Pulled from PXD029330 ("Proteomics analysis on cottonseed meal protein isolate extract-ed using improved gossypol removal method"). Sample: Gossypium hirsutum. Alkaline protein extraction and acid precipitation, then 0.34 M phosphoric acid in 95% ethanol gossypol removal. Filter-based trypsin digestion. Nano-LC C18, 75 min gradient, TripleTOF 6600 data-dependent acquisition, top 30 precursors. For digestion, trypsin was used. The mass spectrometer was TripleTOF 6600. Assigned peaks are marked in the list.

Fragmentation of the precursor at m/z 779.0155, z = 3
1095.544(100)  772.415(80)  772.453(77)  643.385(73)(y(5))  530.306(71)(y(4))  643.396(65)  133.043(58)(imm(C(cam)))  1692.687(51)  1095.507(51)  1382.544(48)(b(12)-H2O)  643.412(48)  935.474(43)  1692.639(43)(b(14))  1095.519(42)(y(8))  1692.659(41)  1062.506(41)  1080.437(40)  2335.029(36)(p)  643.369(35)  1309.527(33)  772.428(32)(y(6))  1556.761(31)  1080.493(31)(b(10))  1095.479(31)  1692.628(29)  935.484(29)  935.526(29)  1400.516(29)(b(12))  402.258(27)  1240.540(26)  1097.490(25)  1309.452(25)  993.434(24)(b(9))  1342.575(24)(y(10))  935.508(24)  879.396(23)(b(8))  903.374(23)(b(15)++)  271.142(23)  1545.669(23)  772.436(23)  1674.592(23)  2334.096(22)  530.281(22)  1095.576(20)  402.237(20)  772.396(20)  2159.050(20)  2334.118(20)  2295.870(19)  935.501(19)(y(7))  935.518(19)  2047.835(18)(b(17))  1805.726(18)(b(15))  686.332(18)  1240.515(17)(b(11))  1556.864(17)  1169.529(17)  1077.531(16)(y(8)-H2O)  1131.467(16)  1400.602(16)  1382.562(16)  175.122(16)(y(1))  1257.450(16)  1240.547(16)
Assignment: SGYGTHYLNSC(+57.02)C(+57.02)YELQNLR
Match probability: 99%
PTMs: carbamidomethylation on C11 and carbamidomethylation on C12
Molecular formula: C99H147N29O33S2
Theoretical neutral mass: 2334.0158 Da
Precursor mass error: +3.8 ppm
Explained intensity: 32%
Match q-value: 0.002
Source protein: 2S albumin seed storage protein (LOC107959765, A0A1U8PKJ6)
Organism: Gossypium hirsutum
Precursor neutral mass: 2334.025 Da
Specificity: one end was not made by the enzyme
Residues whose order the peaks leave open: S1-L8, Q16-N17